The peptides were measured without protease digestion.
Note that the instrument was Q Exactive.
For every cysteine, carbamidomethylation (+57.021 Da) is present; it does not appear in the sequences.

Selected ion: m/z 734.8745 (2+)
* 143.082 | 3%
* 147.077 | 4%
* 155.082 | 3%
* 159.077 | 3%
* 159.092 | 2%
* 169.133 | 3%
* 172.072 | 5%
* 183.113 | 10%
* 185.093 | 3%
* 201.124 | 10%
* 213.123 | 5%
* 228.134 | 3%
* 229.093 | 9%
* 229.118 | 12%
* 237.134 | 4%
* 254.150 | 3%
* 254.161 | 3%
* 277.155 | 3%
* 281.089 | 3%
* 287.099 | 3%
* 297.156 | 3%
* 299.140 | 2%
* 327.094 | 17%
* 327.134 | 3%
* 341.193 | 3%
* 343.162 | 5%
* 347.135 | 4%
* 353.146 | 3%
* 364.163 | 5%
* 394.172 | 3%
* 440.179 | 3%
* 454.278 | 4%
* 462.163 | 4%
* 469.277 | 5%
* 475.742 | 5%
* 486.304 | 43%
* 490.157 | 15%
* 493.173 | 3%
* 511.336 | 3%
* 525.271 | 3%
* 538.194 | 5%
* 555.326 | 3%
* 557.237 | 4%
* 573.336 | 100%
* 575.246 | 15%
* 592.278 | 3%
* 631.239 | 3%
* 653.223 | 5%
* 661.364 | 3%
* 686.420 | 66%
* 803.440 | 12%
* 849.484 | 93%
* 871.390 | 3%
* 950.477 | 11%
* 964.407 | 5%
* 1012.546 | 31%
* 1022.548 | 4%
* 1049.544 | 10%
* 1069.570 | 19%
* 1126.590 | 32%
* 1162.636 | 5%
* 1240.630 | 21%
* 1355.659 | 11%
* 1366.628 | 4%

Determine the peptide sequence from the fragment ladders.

The precursor ion (m/z 734.8745, charge 2+) has a neutral mass of 1467.734 Da.

Beginning at water plus a proton (19.018), read the y ions from the C-terminus:
y 486.304: +467.286 = a gap (residues unknown)
y 573.336: +87.032 = S
y 686.420: +113.084 = L/I
y 849.484: +163.064 = Y
y 1012.546: +163.062 = Y
y 1069.570: +57.024 = G
y 1126.590: +57.020 = G
y 1240.630: +114.040 = N
y 1355.659: +115.029 = D
MH+ exceeds the last y ion by 113.08, corresponding to L/I

In the b series, reading runs from the N-terminus and begins at a proton (1.007):
b2 229.118: +228.111 = a gap that may be D + L/I, or E + V, or M + P (this step gives no order)
b3 343.162: +114.044 = N

Partial sequence: LDNGGYYLS{467.286}. Leu and Ile weigh the same, so both are written L.

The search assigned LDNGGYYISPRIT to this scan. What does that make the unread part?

467.286: PRIT, 467.286 by calculation
Calculated mass 1467.736 Da; observed 1467.734 Da.

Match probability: 0.99
Fragment assignments:
172.072  internal NG
185.093  internal SP
201.124  a2
229.093  internal NGG
229.118  b2
254.161  internal PR
277.155  internal YI
287.099  internal DNG
299.140  internal YY-CO
327.134  internal YY
341.193  internal SPR
343.162  b3
440.179  b5-NH3
454.278  internal ISPR
469.277  y4-NH3
486.304  y4
555.326  y5-H2O
573.336  y5
686.420  y6
849.484  y7
1012.546  y8
1069.570  y9
1126.590  y10
1240.630  y11
1355.659  y12